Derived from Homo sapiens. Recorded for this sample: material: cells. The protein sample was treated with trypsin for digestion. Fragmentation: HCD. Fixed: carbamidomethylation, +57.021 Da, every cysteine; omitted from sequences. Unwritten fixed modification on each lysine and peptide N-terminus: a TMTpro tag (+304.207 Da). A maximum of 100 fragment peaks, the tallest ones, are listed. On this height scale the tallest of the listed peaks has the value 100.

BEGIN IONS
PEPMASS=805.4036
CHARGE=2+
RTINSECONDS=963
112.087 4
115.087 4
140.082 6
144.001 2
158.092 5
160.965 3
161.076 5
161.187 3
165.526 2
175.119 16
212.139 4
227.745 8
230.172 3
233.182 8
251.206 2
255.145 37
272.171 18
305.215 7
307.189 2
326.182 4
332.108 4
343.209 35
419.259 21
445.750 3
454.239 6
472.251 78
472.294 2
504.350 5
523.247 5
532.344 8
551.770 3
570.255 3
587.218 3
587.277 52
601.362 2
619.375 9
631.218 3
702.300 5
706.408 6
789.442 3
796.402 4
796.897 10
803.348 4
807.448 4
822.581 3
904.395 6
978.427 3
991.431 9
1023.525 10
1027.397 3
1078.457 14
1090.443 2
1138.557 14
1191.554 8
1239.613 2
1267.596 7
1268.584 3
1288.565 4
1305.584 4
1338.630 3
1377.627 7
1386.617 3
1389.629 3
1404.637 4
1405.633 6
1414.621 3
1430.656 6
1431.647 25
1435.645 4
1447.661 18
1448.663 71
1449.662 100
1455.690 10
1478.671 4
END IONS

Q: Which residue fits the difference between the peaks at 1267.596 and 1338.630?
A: The separation is 71.034, consistent with alanine (A) at residue mass 71.037.

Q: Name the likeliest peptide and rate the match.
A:
  NLSSTTDDEAPR (99%)

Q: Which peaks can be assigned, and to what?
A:
imm(R-NH3)	112.09
y1-NH3	158.09
y1	175.12
y2-NH3	255.15
y2	272.17
intact tag	305.22
y3-NH3	326.18
TDD internal	332.11
y3	343.21
b1	419.26
y4-H2O	454.24
y4	472.25
a2	504.35
b2	532.34
y5-NH3	570.26
y5	587.28
b3-H2O	601.36
b3	619.38
y6	702.30
b4	706.41
b5-H2O	789.44
precursor-H2O^2	796.40
precursor-NH3^2	796.90
y7	803.35
b5	807.45
y8	904.40
y9	991.43
b7	1023.53
y10	1078.46
b8	1138.56
y11	1191.55
b9	1267.60
b10	1338.63

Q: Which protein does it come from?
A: Ladinin-1 (LAD1, O00515), residues 36 to 47.

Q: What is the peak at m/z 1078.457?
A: Assignment for m/z 1078.457: y10, i.e. the last 10 residues (SSTTDDEAPR), charge 1+.

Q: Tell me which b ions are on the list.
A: b1, b2, b3, b4, b5, b7, b8, b9 and b10.